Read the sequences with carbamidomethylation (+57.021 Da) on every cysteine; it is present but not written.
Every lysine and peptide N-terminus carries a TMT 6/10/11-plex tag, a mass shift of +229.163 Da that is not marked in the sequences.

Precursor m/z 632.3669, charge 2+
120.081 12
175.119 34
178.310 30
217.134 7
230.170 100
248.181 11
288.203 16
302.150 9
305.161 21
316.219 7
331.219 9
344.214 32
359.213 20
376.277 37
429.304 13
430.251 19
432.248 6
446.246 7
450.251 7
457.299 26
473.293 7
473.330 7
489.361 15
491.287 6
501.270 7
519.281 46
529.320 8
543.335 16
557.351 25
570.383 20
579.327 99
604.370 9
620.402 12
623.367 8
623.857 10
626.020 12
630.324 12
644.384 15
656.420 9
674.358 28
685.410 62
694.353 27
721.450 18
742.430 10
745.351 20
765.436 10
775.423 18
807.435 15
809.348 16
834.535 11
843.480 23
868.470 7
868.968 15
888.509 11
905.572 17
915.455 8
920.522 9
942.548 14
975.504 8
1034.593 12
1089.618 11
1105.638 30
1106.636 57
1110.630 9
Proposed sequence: NILDGTVFR
Estimated confidence: confident
Modifications: only the fixed ones
Formula: C54[13C]4H95N14[15N]O16
Precursor mass error: +0.5 ppm
Share of listed intensity explained: 45%
Backbone bonds with an ion: 8 of 8
Observed mass: 1262.719 Da
Ions assigned:
| m/z | ion |
|---|---|
| 175.119 | y1 |
| 579.327 | y5 |
| 694.353 | y6 |
| 807.435 | y7 |
| 920.522 | y8 |
| 344.214 | b1 |
| 457.299 | b2 |
| 570.383 | b3 |
| 685.410 | b4 |
| 742.430 | b5 |
| 843.480 | b6 |
| 942.548 | b7 |
| 1089.618 | b8 |
| 305.161 | y2-NH3 |
| 316.219 | a1 |
| 429.304 | a2 |
| 623.367 | precursor-H2O²⁺ |
| 623.857 | precursor-NH3²⁺ |
| 120.081 | imm. F |
| 230.170 | tag ion |
Probably mixed in: EALTMLK/2 at m/z 632.39, with y1 376.277, b2 430.251, y2 489.361, b3 543.335, y3 620.402, b4 644.384, y4 721.450, b5 775.423, y5 834.535, b6 888.509, y6 905.572

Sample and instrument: The sample was prepared from Arabidopsis thaliana. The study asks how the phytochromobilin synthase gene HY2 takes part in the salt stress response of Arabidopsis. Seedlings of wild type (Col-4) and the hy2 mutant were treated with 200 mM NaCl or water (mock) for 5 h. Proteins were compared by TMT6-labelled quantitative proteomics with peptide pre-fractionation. Experimental condition: strain: Col-4; material: seedlings; genotype: wild type; medium: half-strength Murashige and Skoog, 1% sucrose, agar; fraction: 5. Peptides were generated by digestion with trypsin. Peptides were fragmented with HCD and the spectra were recorded on Orbitrap Fusion Lumos.